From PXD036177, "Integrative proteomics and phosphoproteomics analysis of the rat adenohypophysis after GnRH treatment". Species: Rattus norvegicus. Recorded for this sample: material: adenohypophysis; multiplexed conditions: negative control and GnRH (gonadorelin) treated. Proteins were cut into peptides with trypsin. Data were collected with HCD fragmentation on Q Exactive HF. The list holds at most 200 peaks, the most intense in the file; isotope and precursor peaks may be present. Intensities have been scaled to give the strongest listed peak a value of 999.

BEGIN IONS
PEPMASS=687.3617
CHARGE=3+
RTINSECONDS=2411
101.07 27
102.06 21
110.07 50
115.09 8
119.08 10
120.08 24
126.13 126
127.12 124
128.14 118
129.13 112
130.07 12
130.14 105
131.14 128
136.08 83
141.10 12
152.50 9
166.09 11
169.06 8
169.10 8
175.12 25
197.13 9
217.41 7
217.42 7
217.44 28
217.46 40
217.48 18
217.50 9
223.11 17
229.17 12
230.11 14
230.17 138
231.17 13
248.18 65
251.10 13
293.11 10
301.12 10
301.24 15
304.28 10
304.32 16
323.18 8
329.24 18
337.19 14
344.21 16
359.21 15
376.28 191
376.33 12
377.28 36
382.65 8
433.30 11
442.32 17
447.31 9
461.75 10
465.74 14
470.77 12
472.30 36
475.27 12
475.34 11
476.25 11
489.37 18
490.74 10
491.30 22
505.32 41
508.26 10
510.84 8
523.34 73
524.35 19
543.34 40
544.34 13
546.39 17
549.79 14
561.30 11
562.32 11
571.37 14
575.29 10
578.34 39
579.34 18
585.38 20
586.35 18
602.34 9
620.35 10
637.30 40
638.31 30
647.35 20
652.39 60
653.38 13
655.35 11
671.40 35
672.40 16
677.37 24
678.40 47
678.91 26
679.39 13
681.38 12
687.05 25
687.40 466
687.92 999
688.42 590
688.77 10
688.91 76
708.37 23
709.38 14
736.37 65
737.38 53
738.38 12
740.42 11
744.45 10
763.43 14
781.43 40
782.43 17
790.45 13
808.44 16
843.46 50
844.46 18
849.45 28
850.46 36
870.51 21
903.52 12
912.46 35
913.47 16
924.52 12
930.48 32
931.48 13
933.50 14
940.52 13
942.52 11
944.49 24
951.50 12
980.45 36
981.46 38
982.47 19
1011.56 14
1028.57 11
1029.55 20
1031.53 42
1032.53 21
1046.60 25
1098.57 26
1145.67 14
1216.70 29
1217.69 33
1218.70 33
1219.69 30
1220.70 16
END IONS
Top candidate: [TMT6plex]-EIAQGDSVSYEEFK[TMT6plex] (prob. 0.99)
Modifications: a TMT 6/10/11-plex tag on the N-terminus and a TMT 6/10/11-plex tag on K14 | Formula: C86[13C]8H144N18[15N]2O31 | Precursor mass error: +5.7 ppm | Residues whose order the peaks leave open: G5-S7
Assigned peaks: imm Q 101.07, imm E 102.06, imm F 120.08, reporter ion 126.13, reporter ion 127.12, reporter ion 128.14, reporter ion 129.13, reporter ion 130.14, reporter ion 131.14, imm Y 136.08, intact tag 230.17, intact tag 13C 231.17, QGD internal 301.12, b1 359.21, y1 376.28, y1 13C 377.28, b2 472.30, y2 523.34, y2 13C 524.35, b3 543.34, b3 13C 544.34, y3 652.39, b4-H2O 653.38, b4 671.40, b4 13C 672.40, y4-H2O 763.43, y4 781.43, b7-H2O 912.46, b7-H2O 13C 913.47, b7 930.48, b7 13C 931.48, y5 944.49, b8 1029.55, y6 1031.53, y6 13C 1032.53, b9-H2O 1098.57